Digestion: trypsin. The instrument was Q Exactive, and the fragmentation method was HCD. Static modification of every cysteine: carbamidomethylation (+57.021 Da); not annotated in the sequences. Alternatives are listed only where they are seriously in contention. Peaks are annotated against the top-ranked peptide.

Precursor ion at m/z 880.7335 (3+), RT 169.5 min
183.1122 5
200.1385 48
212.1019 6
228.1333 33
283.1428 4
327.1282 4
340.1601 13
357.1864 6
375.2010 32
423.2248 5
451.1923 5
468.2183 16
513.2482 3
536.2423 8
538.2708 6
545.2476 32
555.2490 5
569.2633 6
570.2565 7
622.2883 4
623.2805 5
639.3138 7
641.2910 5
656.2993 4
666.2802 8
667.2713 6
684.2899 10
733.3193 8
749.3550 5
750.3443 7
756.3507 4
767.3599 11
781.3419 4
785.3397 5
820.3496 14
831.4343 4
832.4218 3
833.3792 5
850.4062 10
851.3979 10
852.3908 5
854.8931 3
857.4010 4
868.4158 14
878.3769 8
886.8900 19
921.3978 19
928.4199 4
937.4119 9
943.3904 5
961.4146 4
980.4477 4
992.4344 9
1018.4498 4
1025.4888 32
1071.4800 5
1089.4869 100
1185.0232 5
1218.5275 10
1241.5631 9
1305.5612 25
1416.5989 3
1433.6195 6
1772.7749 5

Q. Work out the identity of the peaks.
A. 423.2248 y3 +FEK; 570.2565 y4 +M(+15.99); 733.3193 y5 +Y; 820.3496 y6 +S; 921.3978 y7 +T; 992.4344 y8 +A; 1089.4869 y9 +P; 545.2476 y9^2; 1218.5275 y10 +E; 1305.5612 y11 +S; 1433.6195 y12 +Q; 781.3419 y13^2 +Q; 1772.7749 y15 +PN; 886.8900 y15^2; 937.4119 y16^2 +T; 228.1333 b2 +NI; 375.2010 b3 +F; 639.3138 b5 +YT; 868.4158 b8 +GAT; 756.3507 y6-CH4SO; 857.4010 y7-CH4SO; 1025.4888 y9-CH4SO; 1071.4800 y9-H2O; 513.2482 y9-CH4SO^2; 536.2423 y9-H2O^2; 1241.5631 y11-CH4SO; 1416.5989 y12-NH3; 854.8931 y15-CH4SO^2; 878.3769 y15-NH3^2; 357.1864 b3-H2O; 622.2883 b5-NH3; 749.3550 b7-H2O; 750.3443 b7-NH3; 850.4062 b8-H2O; 851.3979 b8-NH3; 200.1385 a2; 212.1019 internal-PN; 340.1601 internal-PNQ; 468.2183 internal-PNQQ; 555.2490 internal-PNQQS; 667.2713 internal-PATSYM(+15.99); 684.2899 internal-PNQQSE

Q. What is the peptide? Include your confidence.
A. NIFYTGATPNQQSEPATSYM(+15.99)FEK
ID confidence: 0.99

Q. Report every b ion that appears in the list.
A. b2, b3, b5 and b8.

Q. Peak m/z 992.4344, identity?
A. At m/z 992.4344: y8, corresponding to the last 8 residues (ATSYMFEK), charge 1+.